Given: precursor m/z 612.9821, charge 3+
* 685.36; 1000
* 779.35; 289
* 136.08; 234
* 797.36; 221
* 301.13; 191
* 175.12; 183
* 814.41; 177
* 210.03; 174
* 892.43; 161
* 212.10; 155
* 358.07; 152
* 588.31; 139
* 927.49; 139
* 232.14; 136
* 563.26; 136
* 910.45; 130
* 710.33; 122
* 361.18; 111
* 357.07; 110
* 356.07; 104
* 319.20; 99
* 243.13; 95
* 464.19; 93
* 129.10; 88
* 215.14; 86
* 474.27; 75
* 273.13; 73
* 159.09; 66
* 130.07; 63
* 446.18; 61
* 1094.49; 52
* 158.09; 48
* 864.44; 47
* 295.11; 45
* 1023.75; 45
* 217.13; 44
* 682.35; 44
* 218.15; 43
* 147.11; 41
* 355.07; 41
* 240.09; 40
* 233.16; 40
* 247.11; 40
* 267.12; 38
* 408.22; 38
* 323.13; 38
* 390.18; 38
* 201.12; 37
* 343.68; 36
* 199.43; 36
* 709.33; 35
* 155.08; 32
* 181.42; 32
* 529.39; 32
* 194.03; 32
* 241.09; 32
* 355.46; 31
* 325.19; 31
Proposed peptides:
  HYYVFSILEPNIEGR, near certain, 99%
Elemental formula: C86H125N21O24
Share of listed intensity explained: 70%
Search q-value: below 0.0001
Annotation: 685.36 is y6+, 779.35 is b6-H2O+, 136.08 is Y immonium, 797.36 is b6+, 301.13 is b2+, 175.12 is y1+, 814.41 is y7+, 892.43 is b7-H2O+, 212.10 is int PN, 588.31 is y5+, 927.49 is y8+, 232.14 is y2+, 563.26 is b4+, 910.45 is b7+, 710.33 is b5+, 361.18 is y3+, 243.13 is int LE, 464.19 is b3+, 215.14 is int LE-CO, 474.27 is y4+, 273.13 is a2+, 446.18 is b3-H2O+, 158.09 is y1-NH3+, 390.18 is b6-H2O++, 201.12 is int SI, 325.19 is int PNI

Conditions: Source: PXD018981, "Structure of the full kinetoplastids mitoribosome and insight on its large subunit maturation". The study covers Leishmania tarentolae and Trypanosoma cruzi cruzi. The protein sample was treated with trypsin for digestion. The spectra were recorded on Q Exactive.